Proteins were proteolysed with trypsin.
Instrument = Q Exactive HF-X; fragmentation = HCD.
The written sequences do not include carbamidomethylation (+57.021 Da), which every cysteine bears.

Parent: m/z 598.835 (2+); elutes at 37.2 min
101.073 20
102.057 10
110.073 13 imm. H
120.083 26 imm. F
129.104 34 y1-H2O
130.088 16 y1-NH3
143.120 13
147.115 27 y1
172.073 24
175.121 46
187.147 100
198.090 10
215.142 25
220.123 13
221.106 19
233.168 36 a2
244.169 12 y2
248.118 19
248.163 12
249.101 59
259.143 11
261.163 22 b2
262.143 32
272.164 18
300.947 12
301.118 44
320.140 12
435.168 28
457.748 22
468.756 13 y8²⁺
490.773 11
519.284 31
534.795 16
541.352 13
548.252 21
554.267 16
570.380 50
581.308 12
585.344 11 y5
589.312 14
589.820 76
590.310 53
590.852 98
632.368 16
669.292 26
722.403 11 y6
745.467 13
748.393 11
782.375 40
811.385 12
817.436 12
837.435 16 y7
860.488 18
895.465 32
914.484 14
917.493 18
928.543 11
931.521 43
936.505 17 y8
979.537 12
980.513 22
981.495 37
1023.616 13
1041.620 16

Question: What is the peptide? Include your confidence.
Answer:
  FLVDHINNPK, probability 99%

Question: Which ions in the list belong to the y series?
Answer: y1, y2, y5, y6, y7 and y8.

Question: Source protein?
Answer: LacI family transcriptional regulator (CKN69_06000, A0A2R8A2K4, Carnobacterium divergens), residues 304 to 313.

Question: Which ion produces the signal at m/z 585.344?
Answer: Peak m/z 585.344 -> y5: the last 5 residues (INNPK), charge 1+.

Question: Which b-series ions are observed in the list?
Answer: b2.